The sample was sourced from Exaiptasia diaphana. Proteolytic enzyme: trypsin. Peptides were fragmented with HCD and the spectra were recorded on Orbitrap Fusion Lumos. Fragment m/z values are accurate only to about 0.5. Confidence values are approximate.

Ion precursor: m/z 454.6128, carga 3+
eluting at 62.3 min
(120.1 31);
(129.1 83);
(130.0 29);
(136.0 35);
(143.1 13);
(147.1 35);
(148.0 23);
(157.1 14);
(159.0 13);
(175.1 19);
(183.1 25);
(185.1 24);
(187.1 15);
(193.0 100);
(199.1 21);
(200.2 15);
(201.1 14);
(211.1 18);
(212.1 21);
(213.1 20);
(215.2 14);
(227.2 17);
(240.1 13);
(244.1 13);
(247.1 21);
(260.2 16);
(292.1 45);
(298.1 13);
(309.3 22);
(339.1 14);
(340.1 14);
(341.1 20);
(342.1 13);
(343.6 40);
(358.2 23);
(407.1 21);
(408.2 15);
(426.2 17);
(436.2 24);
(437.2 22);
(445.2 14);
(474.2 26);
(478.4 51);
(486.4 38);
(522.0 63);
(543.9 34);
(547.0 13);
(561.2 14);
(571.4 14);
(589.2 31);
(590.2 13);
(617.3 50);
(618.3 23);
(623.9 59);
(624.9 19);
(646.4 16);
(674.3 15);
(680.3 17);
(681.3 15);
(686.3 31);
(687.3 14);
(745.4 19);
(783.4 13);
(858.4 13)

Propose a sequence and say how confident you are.
1) (cam)-YVSPIKPLFIK | good, 90%

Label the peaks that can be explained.
120.1 = Imm-F | 129.1 = y1-H2O | 136.0 = Imm-Y | 147.1 = y1 | 193.0 = a1 | 260.2 = y2 | 292.1 = a2 | 309.3 = y5^2 or b5^2 | 407.1 = b3 or y3 | 478.4 = y8^2 or b8^2 | 522.0 = y9^2 | 571.4 = y10^2 | 617.3 = y5 or b5 | 745.4 = b6 or y6 | 858.4 = y7

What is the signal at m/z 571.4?
The peak at m/z 571.4 is the ion y10^2, which here means the last 10 residues (VSPIKPLFIK), charge 2+.

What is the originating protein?
JmjC domain-containing protein (A0A913Y2M2), residues 65 to 75.